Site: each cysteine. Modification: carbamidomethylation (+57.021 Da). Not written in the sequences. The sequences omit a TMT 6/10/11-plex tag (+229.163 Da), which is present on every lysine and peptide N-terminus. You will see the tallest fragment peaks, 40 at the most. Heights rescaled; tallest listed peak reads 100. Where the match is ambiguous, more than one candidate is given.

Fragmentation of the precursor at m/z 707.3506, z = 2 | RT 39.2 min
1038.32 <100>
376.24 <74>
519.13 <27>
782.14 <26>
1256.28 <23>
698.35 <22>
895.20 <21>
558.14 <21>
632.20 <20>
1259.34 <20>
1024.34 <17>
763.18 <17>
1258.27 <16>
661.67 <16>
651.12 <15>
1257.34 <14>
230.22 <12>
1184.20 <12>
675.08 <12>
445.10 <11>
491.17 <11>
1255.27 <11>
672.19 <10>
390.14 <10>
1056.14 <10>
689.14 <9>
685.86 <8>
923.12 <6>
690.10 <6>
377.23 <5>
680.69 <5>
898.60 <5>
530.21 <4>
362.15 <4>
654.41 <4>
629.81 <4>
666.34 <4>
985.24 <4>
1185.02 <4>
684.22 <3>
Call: CEIMCDK (0.99)
Mods: only the fixed ones
Chemical formula: C52[13C]8H102N12[15N]2O18S3
Precursor mass error: -0.1 ppm
Backbone bonds with an ion: 6 of 6
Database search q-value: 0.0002
Protein: Fractalkine (Cx3cl1, O35188)
Species: Mus musculus
Fragment assignments: a(1) (362.15), y(1) (376.24), y(1) isotope (377.23), b(1) (390.14), y(2) or a(2) (491.17), b(2) (519.13), b(3) (632.20), y(3) (651.12), precursor-H2O^2+ (698.35), b(4) (763.18), y(4) (782.14), y(5) (895.20), b(5) (923.12), y(6) (1024.34), b(6) (1038.32)

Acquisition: The biological source of the sample is Mus musculus. Proteins were cut into peptides with trypsin. Note that fragmentation was by CID. Low-resolution MS/MS; allow 0.5 m/z on fragment masses.